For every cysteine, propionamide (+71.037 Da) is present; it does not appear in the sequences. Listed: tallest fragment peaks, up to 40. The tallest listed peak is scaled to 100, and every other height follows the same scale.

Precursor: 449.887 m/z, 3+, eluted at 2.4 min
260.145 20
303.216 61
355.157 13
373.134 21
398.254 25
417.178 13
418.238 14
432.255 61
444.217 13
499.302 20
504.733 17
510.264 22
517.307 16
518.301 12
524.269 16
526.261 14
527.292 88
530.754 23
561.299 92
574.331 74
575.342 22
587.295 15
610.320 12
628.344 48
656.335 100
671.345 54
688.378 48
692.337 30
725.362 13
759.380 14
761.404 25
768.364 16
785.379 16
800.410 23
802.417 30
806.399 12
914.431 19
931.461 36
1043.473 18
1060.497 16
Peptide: CIEENNGVDKR
Confidence: medium, 65%
Competing matches: CLEENNGVDKR (very low, 30%)
I/L variants: identical fragment masses.
Fragment annotation (first sequence): y2 = 303.216, y3 = 418.238, y4 = 517.307, y5 = 574.331, y6 = 688.378, y7 = 802.417, y8 = 931.461, y9 = 1060.497, y9(2+) = 530.754, y10(2+) = 587.295, b3 = 417.178, y4-H2O = 499.302, y6-NH3 = 671.345, y7-NH3 = 785.379, y8-NH3 = 914.431, y9-NH3 = 1043.473, a2 = 260.145, int. EEN = 373.134
Probable co-eluting peptide: RIQEEMEKER (3+), giving y3 = 432.255, b4 = 527.292, y4 = 561.299, b5 = 656.335, y5 = 692.337

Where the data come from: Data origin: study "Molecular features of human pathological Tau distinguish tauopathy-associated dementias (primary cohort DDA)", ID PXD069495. Sample source (organism): Homo sapiens. Experimental condition: material: cerebral cortex; clinical group: chronic traumatic encephalopathy; extract: sarkosyl-insoluble fraction. Digestion was done with trypsin. The data come from timsTOF Pro.